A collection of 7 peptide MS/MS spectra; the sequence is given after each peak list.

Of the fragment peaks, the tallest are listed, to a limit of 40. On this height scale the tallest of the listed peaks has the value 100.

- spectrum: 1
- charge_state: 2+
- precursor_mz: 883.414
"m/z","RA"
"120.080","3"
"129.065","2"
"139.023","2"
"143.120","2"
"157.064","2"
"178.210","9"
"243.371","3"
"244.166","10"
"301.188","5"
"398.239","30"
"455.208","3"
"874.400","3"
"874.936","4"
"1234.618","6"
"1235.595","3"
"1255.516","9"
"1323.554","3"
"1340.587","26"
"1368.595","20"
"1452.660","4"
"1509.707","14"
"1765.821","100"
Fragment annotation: {"y2": 244.166, "y3": 301.188, "y4": 398.239, "y11": 1234.618, "y13": 1452.660, "y14": 1509.707, "b2": 129.065, "b12": 1255.516, "b13": 1368.595, "parent-H2O 2+": 874.400, "parent": 1765.821}
Match: GAQGSMAQEEIMLPGPK and a sodium ion in place of a proton (+21.982 Da), position not fixed by the fragments (good)

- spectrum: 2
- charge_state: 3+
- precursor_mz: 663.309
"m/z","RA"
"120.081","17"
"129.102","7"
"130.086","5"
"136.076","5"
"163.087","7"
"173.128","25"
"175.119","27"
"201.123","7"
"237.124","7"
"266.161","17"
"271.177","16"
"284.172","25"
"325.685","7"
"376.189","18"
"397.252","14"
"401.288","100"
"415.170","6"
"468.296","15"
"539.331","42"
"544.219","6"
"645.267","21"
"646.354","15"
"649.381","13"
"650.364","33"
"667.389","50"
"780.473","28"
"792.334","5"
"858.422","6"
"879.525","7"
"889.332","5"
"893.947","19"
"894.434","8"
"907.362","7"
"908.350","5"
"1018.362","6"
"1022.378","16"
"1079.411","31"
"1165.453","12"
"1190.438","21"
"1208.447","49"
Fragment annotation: {"y2": 284.172, "y3": 397.252, "y4": 468.296, "y5": 539.331, "y6": 667.389, "y7": 780.473, "b3": 415.170, "b4": 544.219, "b5": 645.267, "b6": 792.334, "b7": 907.362, "b8": 1022.378, "b9": 1079.411, "b10": 1208.447, "y1-H2O": 129.102, "y1-NH3": 130.086, "y2-H2O": 266.161, "y6-NH3": 650.364, "y6-NH3 2+": 325.685, "b7-H2O": 889.332, "b10-H2O": 1190.438, "a1": 163.087, "immonium F": 120.081}
Match: (carb)-FSHETFDDGEIQAALHK (good)

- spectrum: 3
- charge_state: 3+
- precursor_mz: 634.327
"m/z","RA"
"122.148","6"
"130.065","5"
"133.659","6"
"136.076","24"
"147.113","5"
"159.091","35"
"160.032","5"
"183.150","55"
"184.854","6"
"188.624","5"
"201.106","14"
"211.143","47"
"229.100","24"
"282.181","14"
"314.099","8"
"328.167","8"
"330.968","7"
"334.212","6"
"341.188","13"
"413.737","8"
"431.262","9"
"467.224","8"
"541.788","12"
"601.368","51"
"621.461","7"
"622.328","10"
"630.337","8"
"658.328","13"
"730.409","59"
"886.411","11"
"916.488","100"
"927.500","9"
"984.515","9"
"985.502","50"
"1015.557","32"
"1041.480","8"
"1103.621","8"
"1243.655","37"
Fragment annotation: {"y1": 147.113, "y4": 431.262, "y6": 601.368, "y7": 730.409, "y8": 916.488, "y9": 1015.557, "y11": 1243.655, "y11 2+": 622.328, "b7": 658.328, "b9": 886.411, "internal PM-CO": 201.106, "internal PM": 229.100, "internal VPM": 328.167, "immonium W": 159.091}
Match: MSSGPVVPMVWEGLNAVK (good)

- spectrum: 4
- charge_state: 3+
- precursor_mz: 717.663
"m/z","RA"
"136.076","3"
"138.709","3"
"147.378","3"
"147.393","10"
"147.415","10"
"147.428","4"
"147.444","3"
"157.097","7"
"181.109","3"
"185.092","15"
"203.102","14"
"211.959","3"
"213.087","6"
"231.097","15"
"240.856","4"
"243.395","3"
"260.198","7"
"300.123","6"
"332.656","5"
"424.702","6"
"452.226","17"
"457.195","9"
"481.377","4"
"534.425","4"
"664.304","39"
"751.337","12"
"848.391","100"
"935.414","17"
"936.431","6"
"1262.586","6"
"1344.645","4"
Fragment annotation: {"y3": 452.226, "y5": 664.304, "y5 2+": 332.656, "y6": 751.337, "y7": 848.391, "y7 2+": 424.702, "y8": 935.414, "b2": 231.097, "b2-H2O": 213.087, "b3-H2O": 300.123, "a2": 203.102, "internal SP-CO": 157.097, "internal SP": 185.092, "immonium Y": 136.076}
Match: TESPSSVNSPDLSPSPDNYR via the M+2 peak (good)

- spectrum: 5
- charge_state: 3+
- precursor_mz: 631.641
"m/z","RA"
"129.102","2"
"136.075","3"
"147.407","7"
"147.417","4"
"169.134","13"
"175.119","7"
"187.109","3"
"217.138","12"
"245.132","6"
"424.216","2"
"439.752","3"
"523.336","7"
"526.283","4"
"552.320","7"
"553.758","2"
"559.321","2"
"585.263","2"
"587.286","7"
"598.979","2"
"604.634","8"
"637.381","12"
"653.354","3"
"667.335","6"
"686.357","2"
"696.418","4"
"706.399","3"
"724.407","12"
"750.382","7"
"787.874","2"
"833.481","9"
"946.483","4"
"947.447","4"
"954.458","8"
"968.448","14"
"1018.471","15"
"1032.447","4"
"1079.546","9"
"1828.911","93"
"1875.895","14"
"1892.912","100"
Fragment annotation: {"y1": 175.119, "y4": 552.320, "y5": 667.335, "y7": 1032.447, "y8 2+": 585.263, "b5": 523.336, "b6": 637.381, "b7": 724.407, "b9": 1079.546, "y6-CH4SO": 750.382, "y7-CH4SO": 968.448, "b7-H2O": 706.399, "a7": 696.418, "parent": 1892.912, "immonium Y": 136.075}
Match: RVPAVNSHW(diox)M(ox)DTYIR (good)

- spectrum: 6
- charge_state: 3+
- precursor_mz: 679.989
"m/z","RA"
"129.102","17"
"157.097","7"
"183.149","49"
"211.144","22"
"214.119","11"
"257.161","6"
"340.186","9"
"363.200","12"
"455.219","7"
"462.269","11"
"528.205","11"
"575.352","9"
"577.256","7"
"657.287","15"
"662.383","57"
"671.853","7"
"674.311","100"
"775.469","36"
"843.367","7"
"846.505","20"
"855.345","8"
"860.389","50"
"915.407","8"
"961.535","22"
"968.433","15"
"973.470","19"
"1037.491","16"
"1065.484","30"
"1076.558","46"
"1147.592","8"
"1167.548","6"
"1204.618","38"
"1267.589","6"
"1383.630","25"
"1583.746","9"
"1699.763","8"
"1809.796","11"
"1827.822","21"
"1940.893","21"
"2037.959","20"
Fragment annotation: {"y5": 577.256, "y6": 674.311, "y7": 860.389, "y8": 973.470, "y10": 1167.548, "y12": 1383.630, "y14": 1583.746, "y16": 1827.822, "y17": 1940.893, "b2": 211.144, "b3": 340.186, "b4": 455.219, "b10": 1065.484, "y1-H2O": 129.102, "y6-NH3": 657.287, "y7-NH3": 843.367, "y16-H2O": 1809.796, "a2": 183.149, "a10": 1037.491, "parent": 2037.959, "internal PSNND": 528.205}
Match: PLEDTVTDGHLWPSNNDK (firm)

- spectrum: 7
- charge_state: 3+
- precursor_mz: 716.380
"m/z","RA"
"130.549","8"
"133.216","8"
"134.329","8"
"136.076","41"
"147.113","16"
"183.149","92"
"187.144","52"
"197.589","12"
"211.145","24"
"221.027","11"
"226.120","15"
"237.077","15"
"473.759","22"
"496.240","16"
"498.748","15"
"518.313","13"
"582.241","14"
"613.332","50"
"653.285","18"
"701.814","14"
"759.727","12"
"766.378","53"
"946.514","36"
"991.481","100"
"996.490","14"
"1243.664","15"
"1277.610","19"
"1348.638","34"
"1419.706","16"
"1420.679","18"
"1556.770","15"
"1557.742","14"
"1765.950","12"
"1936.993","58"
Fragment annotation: {"y4": 582.241, "y5": 653.285, "y6": 766.378, "y8": 991.481, "y8 2+": 496.240, "y11": 1277.610, "y12": 1348.638, "y13": 1419.706, "y14": 1556.770, "y18": 1936.993, "b2": 211.145, "a2": 183.149, "internal PQ": 226.120, "immonium Y": 136.076}
Match: PLPVALHAATNAPQLADYER (good)

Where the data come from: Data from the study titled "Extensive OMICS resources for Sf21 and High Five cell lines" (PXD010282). The study's record names Spodoptera frugiperda and Trichoplusia ni. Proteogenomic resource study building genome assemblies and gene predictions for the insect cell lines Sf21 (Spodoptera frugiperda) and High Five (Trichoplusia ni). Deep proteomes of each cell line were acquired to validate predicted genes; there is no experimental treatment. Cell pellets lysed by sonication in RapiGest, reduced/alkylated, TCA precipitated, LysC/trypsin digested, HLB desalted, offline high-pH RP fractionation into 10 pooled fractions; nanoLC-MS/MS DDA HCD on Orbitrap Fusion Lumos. The protein sample was treated with trypsin for digestion. Fragments with a clear isotope pattern were recalculated as singly charged ions.